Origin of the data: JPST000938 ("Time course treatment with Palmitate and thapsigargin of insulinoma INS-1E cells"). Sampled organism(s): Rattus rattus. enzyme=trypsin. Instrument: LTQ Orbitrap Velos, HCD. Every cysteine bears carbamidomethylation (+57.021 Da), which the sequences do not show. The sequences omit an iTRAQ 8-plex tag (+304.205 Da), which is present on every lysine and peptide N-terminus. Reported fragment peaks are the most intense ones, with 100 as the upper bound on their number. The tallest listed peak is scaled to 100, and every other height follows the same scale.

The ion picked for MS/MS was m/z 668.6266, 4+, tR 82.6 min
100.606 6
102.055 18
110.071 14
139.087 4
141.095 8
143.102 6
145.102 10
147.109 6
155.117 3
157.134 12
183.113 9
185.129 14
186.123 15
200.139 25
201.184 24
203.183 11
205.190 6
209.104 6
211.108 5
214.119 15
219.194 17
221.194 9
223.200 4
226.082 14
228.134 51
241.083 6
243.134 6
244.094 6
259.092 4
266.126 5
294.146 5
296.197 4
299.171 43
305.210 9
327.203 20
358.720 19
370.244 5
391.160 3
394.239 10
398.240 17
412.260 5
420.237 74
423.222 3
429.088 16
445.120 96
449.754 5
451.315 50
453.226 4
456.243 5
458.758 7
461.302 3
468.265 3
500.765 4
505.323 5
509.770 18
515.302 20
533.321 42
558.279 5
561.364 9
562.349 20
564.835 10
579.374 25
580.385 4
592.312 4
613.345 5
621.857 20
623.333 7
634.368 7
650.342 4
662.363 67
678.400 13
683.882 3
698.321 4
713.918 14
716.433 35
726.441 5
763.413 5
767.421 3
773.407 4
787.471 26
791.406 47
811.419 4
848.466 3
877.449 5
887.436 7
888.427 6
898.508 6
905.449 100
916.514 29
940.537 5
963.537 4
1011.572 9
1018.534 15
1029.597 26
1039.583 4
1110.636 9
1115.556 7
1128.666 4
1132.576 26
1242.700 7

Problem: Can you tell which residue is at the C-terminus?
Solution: K, that is, lysine.

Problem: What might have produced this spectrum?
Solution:
#1 DLEENLNIAINVIEAHQK	confident

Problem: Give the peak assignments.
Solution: [(102.055, "immonium E"), (110.071, "immonium H"), (157.134, "IA-CO internal"), (185.129, "IA internal"), (186.123, "NV-CO internal"), (200.139, "NL-CO internal"), (209.104, "AH internal"), (214.119, "NV internal"), (226.082, "EN-H2O internal"), (228.134, "NL internal"), (241.083, "EE-H2O internal"), (243.134, "LE internal"), (244.094, "EN internal"), (259.092, "EE internal"), (266.126, "HQ internal"), (299.171, "NIA internal"), (305.210, "tag ion"), (327.203, "INV internal"), (358.720, "y3++"), (394.239, "y4++"), (398.240, "AINV internal"), (412.260, "LNIA internal"), (420.237, "b1"), (449.754, "y5-H2O++"), (451.315, "y1"), (456.243, "NVIE internal"), (458.758, "y5++"), (505.323, "a2"), (515.302, "y6++"), (533.321, "b2"), (561.364, "y2-H2O"), (562.349, "y2-NH3"), (564.835, "y7++"), (579.374, "y2"), (580.385, "y2 isotope"), (613.345, "y8-NH3++"), (621.857, "y8++"), (634.368, "a3"), (662.363, "b3"), (678.400, "y9++"), (713.918, "y10++"), (716.433, "y3"), (763.413, "a4"), (787.471, "y4"), (791.406, "b4"), (877.449, "a5"), (887.436, "b5-H2O"), (888.427, "b5-NH3"), (898.508, "y5-H2O"), (905.449, "b5"), (916.514, "y5"), (1018.534, "b6"), (1029.597, "y6"), (1115.556, "b7-NH3"), (1128.666, "y7"), (1132.576, "b7"), (1242.700, "y8")]

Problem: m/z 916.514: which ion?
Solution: Assignment for m/z 916.514: y5, i.e. the last 5 residues (EAHQK), charge 1+.

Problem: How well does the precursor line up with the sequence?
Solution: The error is -1.1 ppm relative to the theoretical m/z of 668.6273.

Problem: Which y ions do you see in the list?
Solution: y1, y2, y3, y4, y5, y6, y7, y8, y9 and y10.